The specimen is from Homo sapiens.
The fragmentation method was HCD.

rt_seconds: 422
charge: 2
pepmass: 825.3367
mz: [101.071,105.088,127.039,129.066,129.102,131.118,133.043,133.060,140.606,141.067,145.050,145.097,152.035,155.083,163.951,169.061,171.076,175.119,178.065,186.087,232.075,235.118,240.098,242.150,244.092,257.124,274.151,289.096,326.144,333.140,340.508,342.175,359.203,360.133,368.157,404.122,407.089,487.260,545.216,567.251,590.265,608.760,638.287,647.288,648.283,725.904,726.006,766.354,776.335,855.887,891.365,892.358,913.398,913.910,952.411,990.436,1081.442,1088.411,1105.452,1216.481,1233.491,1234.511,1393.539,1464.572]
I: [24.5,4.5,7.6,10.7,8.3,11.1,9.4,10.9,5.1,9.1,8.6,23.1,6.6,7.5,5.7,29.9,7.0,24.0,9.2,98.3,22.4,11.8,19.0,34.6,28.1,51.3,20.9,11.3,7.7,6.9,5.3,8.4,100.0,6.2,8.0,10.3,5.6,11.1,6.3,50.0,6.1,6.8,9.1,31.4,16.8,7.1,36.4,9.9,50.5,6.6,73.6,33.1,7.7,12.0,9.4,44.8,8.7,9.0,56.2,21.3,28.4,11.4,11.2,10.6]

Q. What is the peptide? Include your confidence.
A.
1) GQAC(cam)QDVDEC(cam)QPSR | firm

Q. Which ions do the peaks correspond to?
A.
y(1)	175.12
y(3)	359.20
y(4)	487.26
y(5)	647.29
y(6)	776.34
y(7)	891.37
y(8)	990.44
y(9)	1105.45
y(11)	1393.54
y(12)	1464.57
b(2)	186.09
b(3)	257.12
b(5)	545.22
y(3)-NH3	342.18
y(9)-NH3	1088.41
y(10)-NH3	1216.48
y(10)-NH3++	608.76
b(2)-NH3	169.06
b(3)-NH3	240.10
int(AC(cam))	232.08
int(QD)	244.09
int(C(cam)Q)	289.10
int(QAC(cam))	360.13
int(C(cam)QD)	404.12
Q immonium	101.07
C(cam) immonium	133.04

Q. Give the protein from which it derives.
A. Nidogen-1 (NID1, P14543), residues 797 to 810.